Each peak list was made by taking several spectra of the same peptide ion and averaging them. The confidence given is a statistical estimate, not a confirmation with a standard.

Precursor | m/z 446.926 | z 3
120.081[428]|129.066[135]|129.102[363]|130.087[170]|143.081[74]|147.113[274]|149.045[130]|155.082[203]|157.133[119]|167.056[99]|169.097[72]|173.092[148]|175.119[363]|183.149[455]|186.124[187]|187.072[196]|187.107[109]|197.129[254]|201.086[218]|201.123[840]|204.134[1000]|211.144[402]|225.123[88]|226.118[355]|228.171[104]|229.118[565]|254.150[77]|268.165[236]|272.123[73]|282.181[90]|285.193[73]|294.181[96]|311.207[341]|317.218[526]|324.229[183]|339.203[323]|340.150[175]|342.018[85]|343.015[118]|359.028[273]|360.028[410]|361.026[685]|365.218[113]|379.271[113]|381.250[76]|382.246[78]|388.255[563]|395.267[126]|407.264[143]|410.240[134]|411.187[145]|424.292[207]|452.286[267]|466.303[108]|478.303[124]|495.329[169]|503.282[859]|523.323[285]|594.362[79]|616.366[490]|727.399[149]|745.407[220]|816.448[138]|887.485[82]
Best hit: AGPLLAAELDALGK
Certainty: 99%
Also possible: none found
Modifications: none; Chemical formula: C60H103N15O19; Calculated mass: 1337.7555 Da; Explained intensity: 51%; Backbone bonds with an ion: 12 of 13; Protein: Phosphoglycerate kinase (pgk, P0A799); Protein's organism: Escherichia coli; Order not shown by the fragments: A1-G2
Assignments: 129.066 (b2+), 129.102 (y1-H2O+), 130.087 (y1-NH3+), 147.113 (y1+), 186.124 (y2-H2O+), 187.107 (y2-NH3+), 204.134 (y2+), 226.118 (b3+), 268.165 (internal GPL), 272.123 (internal AAE), 311.207 (a4+), 317.218 (y3+), 324.229 (internal PLL), 339.203 (b4+), 381.250 (internal GPLL), 388.255 (y4+), 395.267 (internal PLLA), 424.292 (a5+), 452.286 (b5+), 466.303 (internal PLLAA), 495.329 (a6+), 503.282 (y5+), 523.323 (b6+), 594.362 (b7+), 616.366 (y6+), 727.399 (y7-H2O+), 745.407 (y7+), 816.448 (y8+), 887.485 (y9+)

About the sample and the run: Sample source (organism): Escherichia coli. Which fragmentation method? HCD.